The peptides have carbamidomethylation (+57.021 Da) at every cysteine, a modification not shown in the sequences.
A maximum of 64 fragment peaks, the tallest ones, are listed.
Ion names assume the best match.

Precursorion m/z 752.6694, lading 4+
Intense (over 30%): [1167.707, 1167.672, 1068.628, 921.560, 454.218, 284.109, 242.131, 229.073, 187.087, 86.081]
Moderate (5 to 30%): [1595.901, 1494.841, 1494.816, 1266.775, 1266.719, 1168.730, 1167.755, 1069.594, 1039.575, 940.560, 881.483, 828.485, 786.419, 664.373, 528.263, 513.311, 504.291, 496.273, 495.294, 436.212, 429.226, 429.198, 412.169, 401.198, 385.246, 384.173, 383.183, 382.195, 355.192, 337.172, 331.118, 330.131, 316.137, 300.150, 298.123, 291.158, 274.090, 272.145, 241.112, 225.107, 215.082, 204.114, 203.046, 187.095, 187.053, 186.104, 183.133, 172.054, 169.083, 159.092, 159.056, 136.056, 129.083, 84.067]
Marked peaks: 664.373 = y6; 1167.672 = y10; 1266.719 = y11; 1494.816 = y14; 1595.901 = y15; 513.311 = b5; 436.212 = y4-H2O; 495.294 = b5-H2O; 496.273 = b5-NH3; 881.483 = b9-H2O
Peptide call: LQTGLISDAIDVSVTGGNVVFTRPIYSGK
Confidence: tentative, 60%

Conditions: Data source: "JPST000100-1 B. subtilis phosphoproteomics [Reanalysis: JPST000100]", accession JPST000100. Material from Bacillus subtilis was analysed. Sample conditions: extract: phosphopeptide enrichment. Enzyme: trypsin. These spectra were measured on TripleTOF 5600.